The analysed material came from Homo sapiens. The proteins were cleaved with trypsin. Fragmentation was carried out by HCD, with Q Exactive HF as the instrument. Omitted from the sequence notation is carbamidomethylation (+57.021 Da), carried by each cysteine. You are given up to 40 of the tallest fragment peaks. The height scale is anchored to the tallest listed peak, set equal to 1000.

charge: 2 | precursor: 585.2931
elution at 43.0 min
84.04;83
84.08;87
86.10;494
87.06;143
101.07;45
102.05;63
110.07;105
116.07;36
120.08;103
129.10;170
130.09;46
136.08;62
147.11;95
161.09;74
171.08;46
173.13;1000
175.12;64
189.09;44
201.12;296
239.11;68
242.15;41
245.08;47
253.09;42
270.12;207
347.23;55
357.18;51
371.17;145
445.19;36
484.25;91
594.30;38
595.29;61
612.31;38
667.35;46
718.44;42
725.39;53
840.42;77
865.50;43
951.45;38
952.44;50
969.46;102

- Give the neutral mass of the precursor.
  1168.572 Da, i.e. (m/z − 1.00728) × 2.

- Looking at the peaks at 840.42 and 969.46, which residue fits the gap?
  The gap amounts to 129.04; the matching residue is glutamate (E) at residue mass 129.04.

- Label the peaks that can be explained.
  y2 = 270.12, y3 = 371.17, y4 = 484.25, y5 = 612.31, y6 = 725.39, y7 = 840.42, y8 = 969.46, b2 = 201.12, b4 = 445.19, y2-17 = 253.09, y5-18 = 594.30, y5-17 = 595.29, y8-18 = 951.45, y8-17 = 952.44, a2 = 173.13, internal TH = 239.11, internal LQ = 242.15, internal ED = 245.08, internal DLQ = 357.18, immonium E-18 = 84.04, immonium L/I = 86.10, immonium N = 87.06, immonium Q = 101.07, immonium E = 102.05, immonium H = 110.07

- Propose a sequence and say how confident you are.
  SLEDLQLTHN (confidence 99%)

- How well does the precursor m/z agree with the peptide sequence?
  Calc. m/z 585.2935, error -0.7 ppm.

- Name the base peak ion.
  Ion: a2. m/z: 173.13. Corresponds to the first 2 residues (SL), charge 1+, minus CO.

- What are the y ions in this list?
  y2, y3, y4, y5, y6, y7 and y8.

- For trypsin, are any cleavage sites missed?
  None were missed.